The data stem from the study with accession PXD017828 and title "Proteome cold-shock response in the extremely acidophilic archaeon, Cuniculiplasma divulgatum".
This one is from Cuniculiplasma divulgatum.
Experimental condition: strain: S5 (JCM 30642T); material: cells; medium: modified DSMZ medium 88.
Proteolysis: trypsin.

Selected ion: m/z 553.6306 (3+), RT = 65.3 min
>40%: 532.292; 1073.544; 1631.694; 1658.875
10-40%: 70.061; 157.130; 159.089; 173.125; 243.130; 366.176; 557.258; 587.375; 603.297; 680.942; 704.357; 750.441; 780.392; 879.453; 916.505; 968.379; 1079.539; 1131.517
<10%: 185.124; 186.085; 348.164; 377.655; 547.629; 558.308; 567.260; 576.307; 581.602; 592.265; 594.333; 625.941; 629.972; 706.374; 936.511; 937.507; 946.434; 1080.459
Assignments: {"587.38": "y5", "750.44": "y6", "936.51": "y8", "366.18": "b3", "576.31": "b5", "780.39": "b7", "348.16": "b3-H2O", "558.31": "b5-H2O", "547.63": "precursor-H2O^3+", "1658.88": "precursor", "937.51": "y8 isotope"}
Candidate sequences:
  EVHPLFGEYDLIVK, probability 0.90
Mods: none | Precursor error: -1.0 ppm | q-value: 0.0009 | Source protein: Transcriptional regulator (CPM_0496, A0A1N5TCG3) | Termini: one end was not made by the enzyme